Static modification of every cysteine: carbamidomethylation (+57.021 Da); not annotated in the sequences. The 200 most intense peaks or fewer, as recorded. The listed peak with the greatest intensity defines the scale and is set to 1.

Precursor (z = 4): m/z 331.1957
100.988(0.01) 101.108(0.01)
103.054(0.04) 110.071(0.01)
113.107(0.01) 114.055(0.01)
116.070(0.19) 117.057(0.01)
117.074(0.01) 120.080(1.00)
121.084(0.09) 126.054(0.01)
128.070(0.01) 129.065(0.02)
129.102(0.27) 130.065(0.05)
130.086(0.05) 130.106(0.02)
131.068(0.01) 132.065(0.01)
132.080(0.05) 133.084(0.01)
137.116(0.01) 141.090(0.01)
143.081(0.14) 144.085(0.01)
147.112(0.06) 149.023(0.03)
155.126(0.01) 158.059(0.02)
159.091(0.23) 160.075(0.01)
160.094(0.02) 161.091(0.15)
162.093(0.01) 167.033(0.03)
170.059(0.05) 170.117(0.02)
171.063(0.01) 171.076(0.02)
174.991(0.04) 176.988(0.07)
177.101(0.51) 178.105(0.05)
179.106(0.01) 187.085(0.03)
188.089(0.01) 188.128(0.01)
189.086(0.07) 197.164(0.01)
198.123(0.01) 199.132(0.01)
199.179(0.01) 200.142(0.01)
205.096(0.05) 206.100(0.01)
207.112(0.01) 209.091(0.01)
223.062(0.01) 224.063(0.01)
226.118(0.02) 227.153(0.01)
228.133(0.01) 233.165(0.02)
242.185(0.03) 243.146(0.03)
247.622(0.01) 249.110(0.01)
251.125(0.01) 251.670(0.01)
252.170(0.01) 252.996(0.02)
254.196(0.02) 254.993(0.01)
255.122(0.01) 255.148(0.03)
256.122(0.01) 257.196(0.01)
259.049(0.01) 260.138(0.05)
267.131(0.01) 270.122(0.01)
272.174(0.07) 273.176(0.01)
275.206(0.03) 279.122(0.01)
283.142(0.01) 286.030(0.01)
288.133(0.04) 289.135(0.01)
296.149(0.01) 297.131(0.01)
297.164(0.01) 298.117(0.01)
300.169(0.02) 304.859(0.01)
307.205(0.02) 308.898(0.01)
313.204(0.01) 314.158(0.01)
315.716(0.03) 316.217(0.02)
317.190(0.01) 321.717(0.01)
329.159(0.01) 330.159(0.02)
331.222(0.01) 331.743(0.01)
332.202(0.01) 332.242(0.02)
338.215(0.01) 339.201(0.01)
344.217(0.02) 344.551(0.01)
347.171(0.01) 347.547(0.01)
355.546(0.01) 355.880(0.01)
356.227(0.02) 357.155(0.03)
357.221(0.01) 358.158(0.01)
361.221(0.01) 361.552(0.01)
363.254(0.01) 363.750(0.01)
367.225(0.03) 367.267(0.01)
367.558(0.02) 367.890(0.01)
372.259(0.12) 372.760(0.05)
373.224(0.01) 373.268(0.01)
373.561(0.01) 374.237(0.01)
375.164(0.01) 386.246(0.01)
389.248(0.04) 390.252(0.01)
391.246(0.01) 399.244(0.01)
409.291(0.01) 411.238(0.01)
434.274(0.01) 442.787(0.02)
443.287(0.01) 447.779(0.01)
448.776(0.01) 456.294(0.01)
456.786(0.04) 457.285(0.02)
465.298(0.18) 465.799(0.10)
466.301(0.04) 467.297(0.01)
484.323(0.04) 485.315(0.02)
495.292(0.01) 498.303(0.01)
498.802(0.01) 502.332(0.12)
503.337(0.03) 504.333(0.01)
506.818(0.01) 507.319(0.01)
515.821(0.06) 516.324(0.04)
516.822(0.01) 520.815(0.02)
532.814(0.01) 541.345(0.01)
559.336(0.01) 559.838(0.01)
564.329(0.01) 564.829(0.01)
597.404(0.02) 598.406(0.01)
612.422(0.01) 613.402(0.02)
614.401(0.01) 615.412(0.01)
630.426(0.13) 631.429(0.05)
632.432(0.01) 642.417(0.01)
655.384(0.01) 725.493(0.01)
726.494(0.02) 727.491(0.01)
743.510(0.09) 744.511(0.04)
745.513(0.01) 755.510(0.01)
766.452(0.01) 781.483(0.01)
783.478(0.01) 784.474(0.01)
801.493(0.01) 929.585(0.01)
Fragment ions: 147.11 (y(1) +K) | 275.21 (y(2) +K) | 389.25 (y(3) +N) | 502.33 (y(4) +L) | 251.67 (y(4)²⁺) | 630.43 (y(5) +K) | 315.72 (y(5)²⁺) | 743.51 (y(6) +L) | 372.26 (y(6)²⁺) | 929.59 (y(7) +W) | 465.30 (y(7)²⁺) | 515.82 (y(8)²⁺ +T) | 344.22 (y(8)³⁺) | 559.34 (y(9)²⁺ +S) | 373.22 (y(9)³⁺) | 205.10 (b(2) +GF) | 129.10 (y(1)-H2O) | 130.09 (y(1)-NH3) | 257.20 (y(2)-H2O) | 484.32 (y(4)-H2O) | 613.40 (y(5)-NH3) | 307.21 (y(5)-NH3²⁺) | 363.75 (y(6)-NH3²⁺) | 456.79 (y(7)-NH3²⁺) | 506.82 (y(8)-H2O²⁺) | 187.09 (b(2)-H2O) | 375.16 (b(4)-H2O) | 177.10 (a(2)) | 161.09 (int. ST-CO) | 171.08 (int. ST-H2O) | 189.09 (int. ST) | 228.13 (int. LN) | 242.19 (int. LK) | 243.15 (int. NK) | 260.14 (int. TW-CO) | 270.12 (int. TW-H2O) | 272.17 (int. WL-CO) | 288.13 (int. TW) | 300.17 (int. WL) | 356.23 (int. KLN) | 541.35 (int. WLKL) | 101.11 (imm K) | 120.08 (imm F) | 159.09 (imm W) | 121.08 (imm F 13C) | 130.11 (y(1)-H2O 13C) | 160.09 (imm W 13C) | 162.09 (int. ST-CO 13C) | 178.11 (a(2) 13C) | 179.11 (a(2) 13C2) | 188.09 (b(2)-H2O 13C) | 206.10 (b(2) 13C) | 273.18 (int. WL-CO 13C) | 289.14 (int. TW 13C) | 316.22 (y(5)²⁺ 13C) | 344.55 (y(8)³⁺ 13C) | 372.76 (y(6)²⁺ 13C) | 373.56 (y(9)³⁺ 13C) | 390.25 (y(3) 13C) | 457.29 (y(7)-NH3²⁺ 13C) | 465.80 (y(7)²⁺ 13C) | 466.30 (y(7)²⁺ 13C2) | 503.34 (y(4) 13C) | 507.32 (y(8)-H2O²⁺ 13C) | 516.32 (y(8)²⁺ 13C) | 516.82 (y(8)²⁺ 13C2) | 559.84 (y(9)²⁺ 13C) | 614.40 (y(5)-NH3 13C) | 631.43 (y(5) 13C) | 632.43 (y(5) 13C2) | 744.51 (y(6) 13C) | 745.51 (y(6) 13C2)
Peptide: GFSTWLKLNKK
ID confidence: 0.99
Mods: none | Molecular formula: C63H100N16O15 | Calculated mass: 1320.7554 Da | Bonds covered: 9 of 10 | Protein's organism: Homo sapiens | Precursor neutral mass: 1320.754 Da

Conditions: Material from Homo sapiens was analysed. The sample: extract: whole proteome; method: triplex SILAC (light/medium/heavy), basic reversed-phase fractionation, Q Exactive; silac mix: light lenalidomide 1 uM, medium lenalidomide 10 uM, heavy DMSO; fraction: 24. Digestion of the proteins employed trypsin. The data were collected using HCD fragmentation.